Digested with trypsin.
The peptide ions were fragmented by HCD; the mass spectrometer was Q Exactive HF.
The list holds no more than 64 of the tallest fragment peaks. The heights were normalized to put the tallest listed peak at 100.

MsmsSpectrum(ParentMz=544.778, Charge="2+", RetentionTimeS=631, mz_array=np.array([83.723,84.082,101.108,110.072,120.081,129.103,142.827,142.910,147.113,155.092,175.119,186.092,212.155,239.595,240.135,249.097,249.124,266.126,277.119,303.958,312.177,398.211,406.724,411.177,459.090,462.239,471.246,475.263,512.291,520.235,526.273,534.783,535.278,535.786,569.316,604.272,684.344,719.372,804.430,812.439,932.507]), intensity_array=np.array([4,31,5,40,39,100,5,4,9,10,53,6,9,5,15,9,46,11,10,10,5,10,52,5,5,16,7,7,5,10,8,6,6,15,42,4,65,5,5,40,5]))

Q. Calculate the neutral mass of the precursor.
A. First m/z − 1.00728, then × 2: 1087.541 Da.

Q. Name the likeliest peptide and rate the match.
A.
1. FEKDGSIHR | secure, 99%

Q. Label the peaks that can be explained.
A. imm(K-NH3) (84.08), imm(K) (101.11), imm(H) (110.07), imm(F) (120.08), y1 (175.12), a2 (249.12), b2 (277.12), y2 (312.18), y7-NH3++ (398.21), y7++ (406.72), y8-H2O++ (462.24), y8++ (471.25), y4 (512.29), b4 (520.24), y5 (569.32), y6 (684.34), y7 (812.44)

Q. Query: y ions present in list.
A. y1, y2, y4, y5, y6, y7 and y8.

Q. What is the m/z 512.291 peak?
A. Identity of m/z 512.291: y4 - the last 4 residues (SIHR), charge 1+.

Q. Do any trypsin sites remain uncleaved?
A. Number missed: 1, directly after K3.

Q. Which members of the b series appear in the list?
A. b2 and b4.